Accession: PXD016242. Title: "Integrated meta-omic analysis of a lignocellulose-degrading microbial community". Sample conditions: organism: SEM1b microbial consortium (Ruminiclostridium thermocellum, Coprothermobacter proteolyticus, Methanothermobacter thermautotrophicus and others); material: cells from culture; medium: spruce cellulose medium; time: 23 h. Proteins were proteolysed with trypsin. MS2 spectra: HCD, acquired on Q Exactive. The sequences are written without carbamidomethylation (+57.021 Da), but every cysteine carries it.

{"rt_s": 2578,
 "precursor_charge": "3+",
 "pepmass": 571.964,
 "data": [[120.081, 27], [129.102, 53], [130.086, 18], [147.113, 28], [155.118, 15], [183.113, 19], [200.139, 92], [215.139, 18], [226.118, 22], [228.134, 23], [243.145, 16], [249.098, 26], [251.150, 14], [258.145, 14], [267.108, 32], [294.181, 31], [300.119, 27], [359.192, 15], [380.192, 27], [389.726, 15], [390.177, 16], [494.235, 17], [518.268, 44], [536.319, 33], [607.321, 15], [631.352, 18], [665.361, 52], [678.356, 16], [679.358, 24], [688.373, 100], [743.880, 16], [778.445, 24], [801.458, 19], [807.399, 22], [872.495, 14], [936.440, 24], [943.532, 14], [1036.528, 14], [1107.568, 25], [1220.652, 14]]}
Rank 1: NLEHLAEELENKFK
How sure: firm, 99%
Modified residues: none | Theoretical neutral mass: 1712.8733 Da | Explained intensity: 66% | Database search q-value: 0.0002 | Protein match: Methyl-accepting chemotaxis sensory transducer (Cthe_3156, A3DK72) | Position in protein: 398-411 | Order not shown by the fragments: N1-L2, N11-K12
Fragment annotation: 120.081: Imm-F | 129.102: y1-H2O | 130.086: y1-NH3 | 147.113: y1 | 200.139: a2 | 228.134: b2 | 243.145: NK internal | 249.098: EH-H2O internal | 251.150: HL internal | 267.108: EH internal | 294.181: y2 | 380.192: LEH internal | 389.726: y6++ | 494.235: b4 | 536.319: y4 | 607.321: b5 | 665.361: y5 | 678.356: b6 | 679.358: y11++ | 743.880: y12++ | 778.445: y6 | 807.399: b7 | 936.440: b8 | 1036.528: y8 | 1107.568: y9 | 1220.652: y10